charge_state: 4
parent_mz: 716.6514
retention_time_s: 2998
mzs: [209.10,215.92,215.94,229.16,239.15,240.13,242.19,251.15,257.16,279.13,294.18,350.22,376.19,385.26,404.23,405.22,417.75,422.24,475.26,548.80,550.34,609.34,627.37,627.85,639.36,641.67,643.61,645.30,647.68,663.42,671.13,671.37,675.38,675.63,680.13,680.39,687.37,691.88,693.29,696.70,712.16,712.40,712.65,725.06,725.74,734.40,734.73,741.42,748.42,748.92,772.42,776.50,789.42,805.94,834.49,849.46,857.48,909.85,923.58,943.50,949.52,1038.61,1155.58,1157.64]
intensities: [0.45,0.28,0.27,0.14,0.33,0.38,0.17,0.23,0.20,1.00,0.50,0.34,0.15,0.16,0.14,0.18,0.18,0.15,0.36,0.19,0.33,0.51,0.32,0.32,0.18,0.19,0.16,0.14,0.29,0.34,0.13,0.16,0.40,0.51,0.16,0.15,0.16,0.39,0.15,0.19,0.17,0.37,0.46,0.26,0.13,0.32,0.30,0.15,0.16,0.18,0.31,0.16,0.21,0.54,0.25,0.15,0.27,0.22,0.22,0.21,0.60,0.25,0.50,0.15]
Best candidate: HAIRLKDDFGTKIDSKDFLLKQKF
Chance of being right: 0.99
Elemental formula: C132H211N35O36; Calculated mass: 2862.5756 Da; Precursor mass error: +0.3 ppm; Share of listed intensity explained: 55%; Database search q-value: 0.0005; From protein: Uncharacterized protein (HERILL_LOCUS4192, A0A7R8UJC0); Position in protein: 17-40; Measured neutral mass: 2862.576 Da
Fragment assignments:
209.10  b2+
242.19  int(LK)
257.16  int(KQ)
294.18  y2+
376.19  int(DFL)
385.26  int(KQK)
404.23  y3-H2O+
405.22  y3-NH3+
417.75  b7++
422.24  y3+
475.26  b8++
548.80  b9++
550.34  y4+
609.34  b16+++
627.37  y10++
647.68  b17+++
663.42  y5+
691.88  b12++
696.70  b18+++
712.16  prec-H2O++++
712.40  prec-NH3++++
712.65  prec-NH3++++ isotope
734.40  b19+++
741.42  y12++
748.42  b13++
748.92  b13++ isotope
776.50  y6+
805.94  b14++
834.49  b7+
849.46  b15++
857.48  b22+++
923.58  y7+
949.52  b8+
1038.61  y8+
1157.64  b20++

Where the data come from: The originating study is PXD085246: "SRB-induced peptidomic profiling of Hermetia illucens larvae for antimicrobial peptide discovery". The sample material stems from Hermetia illucens. Sample conditions: material: whole larvae; time: fifth-instar larvae, 24 h after challenge; treatment: untreated control; extract: 8 M urea lysate, ultrafiltration filtrate (peptides). Peptides analyzed as is, no protease digest. MS/MS on Q Exactive HF-X, fragmentation by HCD.